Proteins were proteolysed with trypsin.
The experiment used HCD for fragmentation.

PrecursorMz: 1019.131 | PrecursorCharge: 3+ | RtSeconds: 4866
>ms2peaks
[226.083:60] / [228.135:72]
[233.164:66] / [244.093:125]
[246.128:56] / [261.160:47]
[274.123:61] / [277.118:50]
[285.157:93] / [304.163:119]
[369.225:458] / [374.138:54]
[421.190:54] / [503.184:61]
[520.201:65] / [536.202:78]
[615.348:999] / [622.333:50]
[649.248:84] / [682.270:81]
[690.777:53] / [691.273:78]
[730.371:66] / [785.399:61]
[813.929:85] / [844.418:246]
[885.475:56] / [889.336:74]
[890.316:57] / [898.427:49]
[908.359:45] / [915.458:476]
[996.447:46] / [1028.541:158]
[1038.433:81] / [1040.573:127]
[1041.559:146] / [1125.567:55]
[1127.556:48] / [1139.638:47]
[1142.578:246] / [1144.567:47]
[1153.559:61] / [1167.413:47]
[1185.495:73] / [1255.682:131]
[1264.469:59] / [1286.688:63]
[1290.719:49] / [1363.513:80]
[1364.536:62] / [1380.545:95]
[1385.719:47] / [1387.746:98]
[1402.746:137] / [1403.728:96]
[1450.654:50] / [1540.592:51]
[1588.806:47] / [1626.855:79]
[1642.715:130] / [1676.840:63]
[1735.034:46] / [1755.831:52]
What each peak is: 304.163: y2 +ER | 615.348: y5 +PTI | 730.371: y6 +D | 844.418: y7 +N | 915.458: y8 +A | 1028.541: y9 +L | 1142.578: y10 +N | 1255.682: y11 +L | 1402.746: y12 +F | 244.093: b2 +QD | 520.201: b4 +FE | 649.248: b5 +E | 1167.413: b10 | 1380.545: b12 +NV | 1540.592: b13 +C(cam) | 898.427: y8-NH3 | 1125.567: y10-NH3 | 1385.719: y12-NH3 | 226.083: b2-H2O | 374.138: b3-NH3 | 503.184: b4-NH3 | 889.336: b8-H2O | 890.316: b8-NH3 | 1363.513: b12-NH3 | 228.135: internal-LN | 233.164: internal-LF-CO | 246.128: internal-C(cam)L-CO | 261.160: internal-LF | 274.123: internal-C(cam)L | 277.118: internal-FE | 421.190: internal-C(cam)LF
Peptide matches: {"QDFEENGSMENVC(cam)LFLNLANDPTIER": "99%"}
Chemical formula: C129H199N35O47S2
Monoisotopic mass: 3054.3699 Da
Matched intensity: 60%
Backbone bonds with an ion: 15 of 25
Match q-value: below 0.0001
Order taken from the database: Q1-D2, F3-E4, N6-E10, N11-V12, P22-I24, E25-R26